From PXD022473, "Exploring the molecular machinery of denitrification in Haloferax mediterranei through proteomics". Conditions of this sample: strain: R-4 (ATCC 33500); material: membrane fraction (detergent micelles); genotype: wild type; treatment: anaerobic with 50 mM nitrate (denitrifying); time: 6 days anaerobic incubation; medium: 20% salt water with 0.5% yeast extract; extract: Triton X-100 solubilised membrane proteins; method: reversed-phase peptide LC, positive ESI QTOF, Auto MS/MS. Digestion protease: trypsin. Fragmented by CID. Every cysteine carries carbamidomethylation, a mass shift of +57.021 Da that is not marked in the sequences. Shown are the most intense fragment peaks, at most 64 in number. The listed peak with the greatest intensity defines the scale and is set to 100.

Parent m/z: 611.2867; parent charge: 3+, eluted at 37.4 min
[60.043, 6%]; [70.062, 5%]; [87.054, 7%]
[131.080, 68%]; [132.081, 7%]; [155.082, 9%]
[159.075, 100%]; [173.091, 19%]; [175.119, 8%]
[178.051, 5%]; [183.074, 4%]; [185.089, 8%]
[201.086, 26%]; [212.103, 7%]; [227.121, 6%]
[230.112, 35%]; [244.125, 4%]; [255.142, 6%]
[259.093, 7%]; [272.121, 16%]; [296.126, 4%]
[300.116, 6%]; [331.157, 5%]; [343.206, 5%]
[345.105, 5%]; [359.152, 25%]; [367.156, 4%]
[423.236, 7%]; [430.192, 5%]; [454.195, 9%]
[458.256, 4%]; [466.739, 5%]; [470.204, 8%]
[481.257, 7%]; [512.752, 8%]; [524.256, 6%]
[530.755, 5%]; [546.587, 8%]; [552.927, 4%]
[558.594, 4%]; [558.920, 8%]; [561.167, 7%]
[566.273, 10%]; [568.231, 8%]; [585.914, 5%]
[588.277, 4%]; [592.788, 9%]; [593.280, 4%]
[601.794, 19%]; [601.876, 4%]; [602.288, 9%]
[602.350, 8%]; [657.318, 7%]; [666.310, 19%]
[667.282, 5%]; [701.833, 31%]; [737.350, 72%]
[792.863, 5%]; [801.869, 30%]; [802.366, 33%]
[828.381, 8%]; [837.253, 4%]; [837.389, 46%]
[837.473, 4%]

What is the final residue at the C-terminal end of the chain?
Arginine (R)

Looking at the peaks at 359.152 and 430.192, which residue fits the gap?
For a gap of 71.040, the match is alanine (A), with residue mass 71.037.

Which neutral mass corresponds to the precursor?
1830.838 Da [(m/z − 1.00728) × 3].

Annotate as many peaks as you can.
175.119,y1 +R
530.755,y9++
566.273,y10++ +A
601.794,y11++ +A
666.310,y12++ +E
701.833,y13++ +A
737.350,y14++ +A
801.869,y15++ +E
837.389,y16++ +A
558.594,y16+++
159.075,b2 +SA
230.112,b3 +A
359.152,b4 +E
430.192,b5 +A
255.142,y2-NH3
592.788,y11-H2O++
593.280,y11-NH3++
657.318,y12-H2O++
792.863,y15-H2O++
828.381,y16-H2O++
212.103,b3-H2O
131.080,a2
173.091,int AE-CO
183.074,int AE-H2O
201.086,int AE
259.093,int EE
272.121,int AAE
802.366,y15++ 13C

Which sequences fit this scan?
  SAAEAAEAAEEAESSRPR	99%